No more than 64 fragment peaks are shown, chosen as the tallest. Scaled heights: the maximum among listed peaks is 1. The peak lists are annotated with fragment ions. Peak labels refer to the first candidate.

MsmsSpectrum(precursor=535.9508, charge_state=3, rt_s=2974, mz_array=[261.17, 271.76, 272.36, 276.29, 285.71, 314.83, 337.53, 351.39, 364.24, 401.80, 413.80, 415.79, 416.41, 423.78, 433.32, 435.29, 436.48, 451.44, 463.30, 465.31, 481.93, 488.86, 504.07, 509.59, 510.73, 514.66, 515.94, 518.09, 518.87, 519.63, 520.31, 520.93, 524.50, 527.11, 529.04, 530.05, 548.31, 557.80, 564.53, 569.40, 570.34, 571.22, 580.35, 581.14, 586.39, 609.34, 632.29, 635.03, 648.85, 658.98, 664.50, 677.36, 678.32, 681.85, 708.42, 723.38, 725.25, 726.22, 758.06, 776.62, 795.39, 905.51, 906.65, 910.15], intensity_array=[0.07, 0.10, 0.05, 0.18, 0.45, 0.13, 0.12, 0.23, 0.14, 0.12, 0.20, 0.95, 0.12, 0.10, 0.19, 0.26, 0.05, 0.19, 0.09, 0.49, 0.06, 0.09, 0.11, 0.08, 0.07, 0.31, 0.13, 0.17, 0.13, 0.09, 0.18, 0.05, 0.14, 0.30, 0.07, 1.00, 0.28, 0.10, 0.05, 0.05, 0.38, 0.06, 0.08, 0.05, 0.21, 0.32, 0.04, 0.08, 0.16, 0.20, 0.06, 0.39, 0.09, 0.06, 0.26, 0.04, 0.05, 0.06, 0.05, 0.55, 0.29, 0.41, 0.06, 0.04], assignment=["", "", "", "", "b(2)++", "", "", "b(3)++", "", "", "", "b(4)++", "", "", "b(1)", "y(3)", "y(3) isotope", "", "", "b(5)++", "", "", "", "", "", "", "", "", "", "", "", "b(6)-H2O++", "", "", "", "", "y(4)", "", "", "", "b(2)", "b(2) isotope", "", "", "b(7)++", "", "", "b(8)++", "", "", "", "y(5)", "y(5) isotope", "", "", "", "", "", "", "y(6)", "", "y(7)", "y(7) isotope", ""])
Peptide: (tmtpro)-QHMEVELPYR
Probability correct: 99%
PTMs: a TMTpro tag on the N-terminus | Molecular formula: C65[13C]7H113N17[15N]2O20S | Calculated mass: 1604.8306 Da | Explained intensity: 44% | Bond coverage: 8 of 9 | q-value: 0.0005 | Protein match: Sphingosine-1-phosphate phosphatase 1 (SGPP1, Q9BX95) | Location: 407-416 | Measured neutral mass: 1604.831 Da | Order not fixed by the main ion series: Y9-R10

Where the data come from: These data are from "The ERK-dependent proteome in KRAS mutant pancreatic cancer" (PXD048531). The sample derives from Homo sapiens. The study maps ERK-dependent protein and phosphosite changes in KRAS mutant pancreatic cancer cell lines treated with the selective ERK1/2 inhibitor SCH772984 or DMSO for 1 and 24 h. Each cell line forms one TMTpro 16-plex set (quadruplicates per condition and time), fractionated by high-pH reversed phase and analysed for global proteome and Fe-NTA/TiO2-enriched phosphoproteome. Digested with trypsin. Instrument: Orbitrap Fusion Lumos; fragmentation: CID. MS2 resolution: low (0.5 m/z tolerance).